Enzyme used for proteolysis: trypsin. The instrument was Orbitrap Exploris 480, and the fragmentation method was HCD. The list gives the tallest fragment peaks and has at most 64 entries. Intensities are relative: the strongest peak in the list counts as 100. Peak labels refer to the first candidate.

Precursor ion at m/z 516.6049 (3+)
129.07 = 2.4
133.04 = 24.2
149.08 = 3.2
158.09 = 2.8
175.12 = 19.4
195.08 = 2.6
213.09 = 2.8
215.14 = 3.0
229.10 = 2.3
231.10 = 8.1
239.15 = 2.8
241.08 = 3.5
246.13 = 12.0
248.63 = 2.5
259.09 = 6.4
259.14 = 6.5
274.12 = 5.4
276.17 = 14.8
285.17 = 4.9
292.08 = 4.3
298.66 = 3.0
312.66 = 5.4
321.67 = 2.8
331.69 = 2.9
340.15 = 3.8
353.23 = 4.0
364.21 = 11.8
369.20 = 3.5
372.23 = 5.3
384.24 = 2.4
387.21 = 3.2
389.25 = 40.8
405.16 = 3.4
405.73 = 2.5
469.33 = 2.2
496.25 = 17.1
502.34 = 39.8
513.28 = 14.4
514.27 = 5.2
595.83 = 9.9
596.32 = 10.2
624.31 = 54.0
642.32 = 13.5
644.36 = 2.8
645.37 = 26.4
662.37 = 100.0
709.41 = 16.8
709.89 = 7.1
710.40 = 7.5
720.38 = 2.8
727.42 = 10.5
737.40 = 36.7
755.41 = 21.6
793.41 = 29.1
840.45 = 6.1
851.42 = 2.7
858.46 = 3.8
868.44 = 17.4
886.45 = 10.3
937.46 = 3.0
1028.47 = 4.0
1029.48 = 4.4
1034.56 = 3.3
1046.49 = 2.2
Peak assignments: {"175.12": "y1+ +R", "276.17": "y2+ +T", "389.25": "y3+ +L", "502.34": "y4+ +L", "662.37": "y5+ +C[Carbamidomethyl]", "331.69": "y5++", "793.41": "y6+ +M", "1034.56": "y8+ +QL", "595.83": "y9++ +R", "645.37": "y10++ +V", "709.89": "y11++ +E", "259.09": "b2+ +EE", "514.27": "b4+ +VR", "642.32": "b5+ +Q", "321.67": "b5++", "755.41": "b6+ +L", "886.45": "b7+ +M", "1046.49": "b8+ +C[Carbamidomethyl]", "158.09": "y1-NH3+", "259.14": "y2-NH3+", "372.23": "y3-NH3+", "644.36": "y5-H2O+", "241.08": "b2-H2O+", "340.15": "b3-H2O+", "496.25": "b4-H2O+", "248.63": "b4-H2O++", "624.31": "b5-H2O+", "312.66": "b5-H2O++", "737.40": "b6-H2O+", "369.20": "b6-H2O++", "868.44": "b7-H2O+", "1028.47": "b8-H2O+", "231.10": "a2+", "727.42": "a6+", "858.46": "a7+", "215.14": "internal-LT", "246.13": "internal-C[Carbamidomethyl]L-CO", "274.12": "internal-C[Carbamidomethyl]L", "285.17": "internal-RQ", "292.08": "internal-MC[Carbamidomethyl]", "384.24": "internal-VRQ", "387.21": "internal-C[Carbamidomethyl]LL", "405.16": "internal-LMC[Carbamidomethyl]", "513.28": "internal-EVRQ", "133.04": "immonium C(cam)", "710.40": "y11++ isotope", "1029.48": "b8-H2O+ isotope"}
What it could be:
* EEVRQLMC[Carbamidomethyl]LLTR (confidence 99%)
Modifications: carbamidomethylation on C8; Monoisotopic mass: 1546.7960 Da; Error: -2.0 ppm; Explained intensity: 89%; Bonds covered: 11 of 11; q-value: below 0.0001